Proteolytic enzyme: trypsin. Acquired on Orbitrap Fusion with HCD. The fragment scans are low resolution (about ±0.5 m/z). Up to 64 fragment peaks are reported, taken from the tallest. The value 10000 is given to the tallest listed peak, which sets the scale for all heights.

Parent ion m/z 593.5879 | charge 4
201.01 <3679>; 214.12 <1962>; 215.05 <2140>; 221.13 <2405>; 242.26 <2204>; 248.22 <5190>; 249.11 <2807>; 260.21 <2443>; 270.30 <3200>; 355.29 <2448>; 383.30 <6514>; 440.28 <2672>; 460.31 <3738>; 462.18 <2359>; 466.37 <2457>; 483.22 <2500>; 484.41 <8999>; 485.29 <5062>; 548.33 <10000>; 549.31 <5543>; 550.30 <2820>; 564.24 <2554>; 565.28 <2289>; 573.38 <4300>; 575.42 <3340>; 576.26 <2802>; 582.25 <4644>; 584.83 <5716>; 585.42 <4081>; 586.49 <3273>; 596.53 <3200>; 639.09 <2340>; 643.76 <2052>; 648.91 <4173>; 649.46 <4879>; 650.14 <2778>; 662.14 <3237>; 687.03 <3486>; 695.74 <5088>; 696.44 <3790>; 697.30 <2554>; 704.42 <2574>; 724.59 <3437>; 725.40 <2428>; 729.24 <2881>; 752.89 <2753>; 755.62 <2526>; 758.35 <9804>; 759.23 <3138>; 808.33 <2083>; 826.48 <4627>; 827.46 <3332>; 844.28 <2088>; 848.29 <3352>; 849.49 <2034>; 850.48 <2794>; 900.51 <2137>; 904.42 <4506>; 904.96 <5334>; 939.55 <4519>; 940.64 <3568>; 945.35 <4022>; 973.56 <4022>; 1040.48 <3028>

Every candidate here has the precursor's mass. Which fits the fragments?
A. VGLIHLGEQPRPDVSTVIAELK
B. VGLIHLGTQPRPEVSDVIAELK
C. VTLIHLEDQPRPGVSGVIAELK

C fits best. Matched fragment ions of the b and y series: 11 for A, 12 for B and 18 for C.

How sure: confident
Labelled peaks: {"260.21": "y2", "460.31": "y4", "573.38": "y5", "662.14": "y13^2", "484.41": "y14^3", "848.29": "y16^2", "904.96": "y17^2", "687.03": "y19^3", "724.59": "y20^3", "758.35": "y21^3", "201.01": "b2", "564.24": "b5", "850.48": "b16^2", "242.26": "y2-H2O", "729.24": "b13^2 or y7"}